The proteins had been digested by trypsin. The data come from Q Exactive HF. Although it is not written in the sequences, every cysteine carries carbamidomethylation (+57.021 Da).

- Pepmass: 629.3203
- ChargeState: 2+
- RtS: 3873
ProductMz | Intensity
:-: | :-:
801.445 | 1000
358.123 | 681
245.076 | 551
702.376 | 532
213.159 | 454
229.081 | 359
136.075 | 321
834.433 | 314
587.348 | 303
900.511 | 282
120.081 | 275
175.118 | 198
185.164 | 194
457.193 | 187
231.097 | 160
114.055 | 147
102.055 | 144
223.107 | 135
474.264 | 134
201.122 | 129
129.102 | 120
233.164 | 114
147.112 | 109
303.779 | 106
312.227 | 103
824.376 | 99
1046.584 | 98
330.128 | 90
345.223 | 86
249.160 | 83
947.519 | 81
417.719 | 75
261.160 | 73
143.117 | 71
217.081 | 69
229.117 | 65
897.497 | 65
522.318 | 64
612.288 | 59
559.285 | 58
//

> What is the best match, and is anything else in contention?
#1 [Acetyl]-ADEVVDIEVAR | 99%

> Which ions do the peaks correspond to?
mz,ion
175.118,y1+
345.223,y3+
474.264,y4+
587.348,y5+
702.376,y6+
801.445,y7+
900.511,y8+
114.055,b1+
229.081,b2+
358.123,b3+
457.193,b4+
330.128,a3+
201.122,int. EV-CO
217.081,int. DE-CO
229.117,int. EV
245.076,int. DE
102.055,immonium E

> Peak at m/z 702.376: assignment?
The m/z 702.376 peak is y6+, meaning the last 6 residues (DIEVAR), charge 1+.